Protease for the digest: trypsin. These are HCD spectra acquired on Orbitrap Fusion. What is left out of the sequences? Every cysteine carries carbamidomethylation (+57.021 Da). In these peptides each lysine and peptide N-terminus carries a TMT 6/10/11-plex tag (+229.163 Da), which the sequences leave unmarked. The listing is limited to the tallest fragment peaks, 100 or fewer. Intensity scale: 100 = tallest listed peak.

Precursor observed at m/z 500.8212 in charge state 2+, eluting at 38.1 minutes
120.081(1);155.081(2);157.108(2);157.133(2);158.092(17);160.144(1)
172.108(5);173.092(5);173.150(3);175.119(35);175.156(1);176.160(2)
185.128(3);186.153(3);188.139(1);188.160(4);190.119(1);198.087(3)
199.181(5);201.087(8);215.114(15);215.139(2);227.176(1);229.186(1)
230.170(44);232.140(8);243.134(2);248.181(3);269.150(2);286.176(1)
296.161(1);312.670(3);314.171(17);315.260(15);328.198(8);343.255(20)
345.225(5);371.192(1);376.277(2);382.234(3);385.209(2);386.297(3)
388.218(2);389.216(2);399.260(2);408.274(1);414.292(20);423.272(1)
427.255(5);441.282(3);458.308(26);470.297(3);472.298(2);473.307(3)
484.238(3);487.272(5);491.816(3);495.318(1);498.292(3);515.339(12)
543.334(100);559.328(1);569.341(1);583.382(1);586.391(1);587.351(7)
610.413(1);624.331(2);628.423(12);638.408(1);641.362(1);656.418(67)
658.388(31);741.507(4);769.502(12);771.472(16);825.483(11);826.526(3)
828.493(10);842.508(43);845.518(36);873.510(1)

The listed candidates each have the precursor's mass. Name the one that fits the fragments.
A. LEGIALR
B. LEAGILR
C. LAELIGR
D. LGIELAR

LAELIGR, candidate C. b and y ion matches: 5 for A, 7 for B, 12 for C and 4 for D.

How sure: firm, 99%
Fragment ions: 175.119 (y_1); 232.140 (y_2); 345.225 (y_3); 458.308 (y_4); 587.351 (y_5); 658.388 (y_6); 343.255 (b_1); 414.292 (b_2); 543.334 (b_3); 656.418 (b_4); 769.502 (b_5); 826.526 (b_6); 157.108 (y_1-H2O); 158.092 (y_1-NH3); 215.114 (y_2-NH3); 328.198 (y_3-NH3); 441.282 (y_4-NH3); 569.341 (y_5-H2O); 641.362 (y_6-NH3); 638.408 (b_4-H2O); 315.260 (a_1); 386.297 (a_2); 515.339 (a_3); 628.423 (a_4); 741.507 (a_5); 491.816 (prec-H2O(2+)); 173.092 (internal AE-CO); 199.181 (internal LI-CO); 201.087 (internal AE); 215.139 (internal EL-CO); 227.176 (internal LI); 243.134 (internal EL); 296.161 (internal AEL-H2O); 314.171 (internal AEL); 427.255 (internal AELI); 230.170 (intact tag)